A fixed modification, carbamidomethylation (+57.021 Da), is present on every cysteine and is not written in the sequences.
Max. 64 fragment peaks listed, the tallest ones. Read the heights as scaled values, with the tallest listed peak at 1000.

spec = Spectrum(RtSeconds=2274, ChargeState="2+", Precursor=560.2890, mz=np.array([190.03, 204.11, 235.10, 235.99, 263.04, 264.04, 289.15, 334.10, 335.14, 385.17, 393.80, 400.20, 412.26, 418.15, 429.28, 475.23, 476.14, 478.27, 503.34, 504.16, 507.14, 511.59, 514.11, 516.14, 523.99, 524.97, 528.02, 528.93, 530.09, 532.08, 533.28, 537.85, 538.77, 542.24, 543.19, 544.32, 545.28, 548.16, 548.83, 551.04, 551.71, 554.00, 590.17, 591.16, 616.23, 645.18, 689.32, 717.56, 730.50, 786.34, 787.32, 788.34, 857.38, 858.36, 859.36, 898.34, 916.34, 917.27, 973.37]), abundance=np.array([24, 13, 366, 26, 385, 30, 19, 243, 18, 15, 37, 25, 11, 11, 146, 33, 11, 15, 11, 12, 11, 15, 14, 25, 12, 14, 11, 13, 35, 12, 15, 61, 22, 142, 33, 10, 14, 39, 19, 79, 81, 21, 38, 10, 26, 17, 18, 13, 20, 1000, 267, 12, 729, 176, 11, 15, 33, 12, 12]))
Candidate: M[+31.9898]VAPVDGTIGK (confidence 90%)
Mods: dioxidation on M1
Elemental formula: C47H82N12O17S
Calculated monoisotopic mass: 1118.5642 Da
Mass error: -0.6 ppm
Measured neutral mass: 1118.563 Da
Order taken from the database: M1-V2, P4-V5, G7-I9, G10-K11
Peak assignments: 475.23 y5, 590.17 y6, 786.34 y8, 393.80 y8++, 857.38 y9, 429.28 y9++, 263.04 b2, 334.10 b3, 530.09 b5, 916.34 b9, 400.20 y4-H2O, 235.10 a2, 476.14 y5 iso1, 591.16 y6 iso1, 787.32 y8 iso1, 858.36 y9 iso1, 917.27 b9 iso1

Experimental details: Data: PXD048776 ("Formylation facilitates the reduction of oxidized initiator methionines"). The sample was taken from Escherichia coli. Conditions of this sample: method: C18 nanoLC, Orbitrap Fusion Lumos, positive mode, DDA CID. Protein cleavage by trypsin. Method used for fragmentation: CID. Fragment tolerance: 0.5 m/z.